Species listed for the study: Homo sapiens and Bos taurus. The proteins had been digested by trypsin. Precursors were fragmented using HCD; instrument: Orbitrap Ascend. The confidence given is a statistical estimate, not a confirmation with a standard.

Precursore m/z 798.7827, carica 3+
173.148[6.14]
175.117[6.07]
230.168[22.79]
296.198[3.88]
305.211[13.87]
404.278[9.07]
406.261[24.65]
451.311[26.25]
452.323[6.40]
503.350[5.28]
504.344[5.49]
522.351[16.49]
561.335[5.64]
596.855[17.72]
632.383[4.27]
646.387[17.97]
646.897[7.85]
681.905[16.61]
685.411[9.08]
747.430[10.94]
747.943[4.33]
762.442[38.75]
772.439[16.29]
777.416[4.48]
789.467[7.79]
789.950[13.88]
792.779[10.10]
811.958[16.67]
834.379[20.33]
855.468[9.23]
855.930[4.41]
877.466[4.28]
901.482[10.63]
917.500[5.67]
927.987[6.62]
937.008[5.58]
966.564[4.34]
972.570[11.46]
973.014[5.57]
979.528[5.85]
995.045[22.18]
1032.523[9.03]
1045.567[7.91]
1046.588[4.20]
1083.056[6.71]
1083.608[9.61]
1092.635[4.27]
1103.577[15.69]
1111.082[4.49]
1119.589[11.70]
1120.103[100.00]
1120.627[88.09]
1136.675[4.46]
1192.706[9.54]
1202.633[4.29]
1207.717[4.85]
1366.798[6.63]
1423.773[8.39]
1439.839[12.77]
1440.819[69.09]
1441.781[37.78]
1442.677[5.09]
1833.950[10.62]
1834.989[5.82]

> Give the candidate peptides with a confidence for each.
(+304.21)-TPGK(+304.21)EAVAMESYAK(+304.21) (confident, 99%)

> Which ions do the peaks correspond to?
451.311: y1
522.351: y2
685.411: y3
772.439: y4
901.482: y5
1032.523: y6
1103.577: y7
1202.633: y8
1834.989: y11
995.045: y13²⁺
406.261: b1
561.335: b5²⁺
1192.706: b6
596.855: b6²⁺
646.387: b7²⁺
681.905: b8²⁺
747.430: b9²⁺
811.958: b10²⁺
855.468: b11²⁺
937.008: b12²⁺
504.344: y2-H2O
927.987: b12-H2O²⁺
792.779: prec-H2O³⁺
305.211: cleaved tag

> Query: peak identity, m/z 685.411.
m/z 685.411 represents y3, namely the last 3 residues (YAK), charge 1+.

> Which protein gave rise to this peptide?
T-complex protein 1 subunit beta (CCT2, P78371, Homo sapiens), residues 428 to 441 (shared; other genes: 1).